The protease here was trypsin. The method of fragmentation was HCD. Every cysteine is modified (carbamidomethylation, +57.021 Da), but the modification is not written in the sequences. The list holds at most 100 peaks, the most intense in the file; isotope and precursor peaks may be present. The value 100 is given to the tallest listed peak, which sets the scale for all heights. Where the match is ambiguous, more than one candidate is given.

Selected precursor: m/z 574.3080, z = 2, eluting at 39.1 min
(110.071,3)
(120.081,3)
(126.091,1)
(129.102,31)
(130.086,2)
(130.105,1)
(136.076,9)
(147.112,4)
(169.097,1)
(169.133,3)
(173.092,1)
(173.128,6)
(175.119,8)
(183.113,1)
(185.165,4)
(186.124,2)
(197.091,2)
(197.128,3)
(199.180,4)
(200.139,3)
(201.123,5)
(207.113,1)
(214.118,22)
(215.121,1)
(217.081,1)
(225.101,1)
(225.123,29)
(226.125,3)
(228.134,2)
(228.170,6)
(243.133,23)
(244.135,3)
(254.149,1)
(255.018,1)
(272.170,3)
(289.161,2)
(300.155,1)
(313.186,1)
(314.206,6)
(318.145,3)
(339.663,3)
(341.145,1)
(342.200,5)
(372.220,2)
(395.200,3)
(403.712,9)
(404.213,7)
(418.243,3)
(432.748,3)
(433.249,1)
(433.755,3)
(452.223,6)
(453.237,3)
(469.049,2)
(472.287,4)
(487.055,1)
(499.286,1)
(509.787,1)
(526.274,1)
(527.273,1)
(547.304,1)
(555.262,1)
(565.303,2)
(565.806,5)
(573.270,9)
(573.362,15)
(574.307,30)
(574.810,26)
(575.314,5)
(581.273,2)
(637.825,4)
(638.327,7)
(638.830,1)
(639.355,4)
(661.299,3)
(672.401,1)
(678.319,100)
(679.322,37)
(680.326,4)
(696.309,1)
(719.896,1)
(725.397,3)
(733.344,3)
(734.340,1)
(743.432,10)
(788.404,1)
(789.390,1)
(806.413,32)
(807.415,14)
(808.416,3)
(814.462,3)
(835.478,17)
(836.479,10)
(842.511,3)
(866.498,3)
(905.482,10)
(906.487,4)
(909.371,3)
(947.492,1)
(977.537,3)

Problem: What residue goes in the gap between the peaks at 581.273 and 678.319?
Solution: The gap amounts to 97.046; the matching residue is proline (P) at residue mass 97.053.

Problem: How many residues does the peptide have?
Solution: It has 9 residues.

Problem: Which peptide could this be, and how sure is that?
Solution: (ac)-SLVKPENYR - 99%

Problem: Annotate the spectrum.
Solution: 175.119 is y1, 452.223 is y3, 581.273 is y4, 678.319 is y5, 339.663 is y5^2, 806.413 is y6, 403.712 is y6^2, 905.482 is y7, 509.787 is y8^2, 243.133 is b2, 342.200 is b3, 661.299 is y5-NH3, 788.404 is y6-H2O, 789.390 is y6-NH3, 395.200 is y6-NH3^2, 225.123 is b2-H2O, 314.206 is a3, 565.303 is p-H2O^2, 574.307 is p^2, 228.170 is internal-VK, 341.145 is internal-PEN, 136.076 is imm Y, 226.125 is b2-H2O iso1, 244.135 is b2 iso1, 404.213 is y6^2 iso1, 574.810 is p^2 iso1, 575.314 is p^2 iso2, 679.322 is y5 iso1, 680.326 is y5 iso2, 807.415 is y6 iso1, 808.416 is y6 iso2, 906.487 is y7 iso1

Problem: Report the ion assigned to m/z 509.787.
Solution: You are looking at y8^2 at m/z 509.787, which corresponds to the last 8 residues (LVKPENYR), charge 2+.

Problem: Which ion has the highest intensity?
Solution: Identity of m/z 678.319: y5 - the last 5 residues (PENYR), charge 1+.